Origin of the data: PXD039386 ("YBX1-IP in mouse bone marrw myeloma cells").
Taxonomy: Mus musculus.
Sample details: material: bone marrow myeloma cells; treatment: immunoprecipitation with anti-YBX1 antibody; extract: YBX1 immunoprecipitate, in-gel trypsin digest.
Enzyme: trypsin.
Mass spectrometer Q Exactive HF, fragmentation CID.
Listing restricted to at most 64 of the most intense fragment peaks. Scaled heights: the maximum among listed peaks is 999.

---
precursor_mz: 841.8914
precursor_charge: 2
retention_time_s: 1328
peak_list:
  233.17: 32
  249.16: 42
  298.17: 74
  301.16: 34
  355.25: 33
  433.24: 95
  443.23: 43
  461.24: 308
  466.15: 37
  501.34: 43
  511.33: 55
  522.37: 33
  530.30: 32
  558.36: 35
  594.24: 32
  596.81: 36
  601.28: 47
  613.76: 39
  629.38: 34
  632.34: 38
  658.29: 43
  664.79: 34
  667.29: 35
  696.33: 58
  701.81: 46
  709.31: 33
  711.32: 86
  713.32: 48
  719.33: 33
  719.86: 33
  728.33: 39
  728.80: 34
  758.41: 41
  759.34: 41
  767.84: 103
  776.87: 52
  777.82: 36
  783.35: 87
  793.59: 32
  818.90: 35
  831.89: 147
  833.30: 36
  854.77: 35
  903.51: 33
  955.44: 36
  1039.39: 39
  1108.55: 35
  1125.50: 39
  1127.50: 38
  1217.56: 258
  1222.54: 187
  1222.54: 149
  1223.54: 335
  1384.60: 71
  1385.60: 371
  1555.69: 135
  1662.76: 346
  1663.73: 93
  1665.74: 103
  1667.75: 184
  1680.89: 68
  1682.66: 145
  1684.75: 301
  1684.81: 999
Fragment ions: 1125.50 [y10], 1222.54 [y11], 1385.60 [y12], 298.17 [b3], 461.24 [b4], 758.41 [b7], 443.23 [b4-H2O]
Putative peptide: SPIYPLSDSETSAC(+57.02)R, very likely
Modified residues: carbamidomethylation on C14 | Precursor mass error: +3.9 ppm | Matched intensity: 17% | Bond coverage: 4 of 14 | From protein: DENN domain-containing protein 2B (Dennd2b, Q924W7) | Stretches of unproven order: S1-I3, L6-S7, D8-R15